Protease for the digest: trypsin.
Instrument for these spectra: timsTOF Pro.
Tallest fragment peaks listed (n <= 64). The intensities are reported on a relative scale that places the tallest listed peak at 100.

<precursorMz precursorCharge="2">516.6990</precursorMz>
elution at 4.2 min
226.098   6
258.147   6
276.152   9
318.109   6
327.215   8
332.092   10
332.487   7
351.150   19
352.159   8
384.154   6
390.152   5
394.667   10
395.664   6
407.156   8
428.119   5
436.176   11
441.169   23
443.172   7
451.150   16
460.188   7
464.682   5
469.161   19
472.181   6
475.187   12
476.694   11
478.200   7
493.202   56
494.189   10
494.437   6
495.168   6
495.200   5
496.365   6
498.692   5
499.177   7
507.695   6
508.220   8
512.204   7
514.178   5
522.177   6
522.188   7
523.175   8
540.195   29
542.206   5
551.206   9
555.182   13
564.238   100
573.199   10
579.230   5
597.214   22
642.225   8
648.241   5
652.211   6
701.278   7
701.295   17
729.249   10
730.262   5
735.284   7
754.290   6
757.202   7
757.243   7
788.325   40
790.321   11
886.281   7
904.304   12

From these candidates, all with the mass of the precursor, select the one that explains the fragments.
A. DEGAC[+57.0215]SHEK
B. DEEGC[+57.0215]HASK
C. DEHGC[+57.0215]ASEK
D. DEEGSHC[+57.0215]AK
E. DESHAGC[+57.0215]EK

It's E: DESHAGC[+57.0215]EK. Series b and y, matched ions: 4 for A, 2 for B, 4 for C, 2 for D and 10 for E.

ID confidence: 99%
Explained peaks:
564.238  y5
493.202  y4
788.325  y7
540.195  b5
441.169  a4
597.214  b6
351.150  y6++
469.161  b4
701.295  y6
451.150  b4-H2O
475.187  y4-H2O
436.176  y3
729.249  a7
394.667  y7++
276.152  y2
757.243  b7
886.281  b8
522.188  b5-H2O
512.204  a5
507.695  precursor-H2O++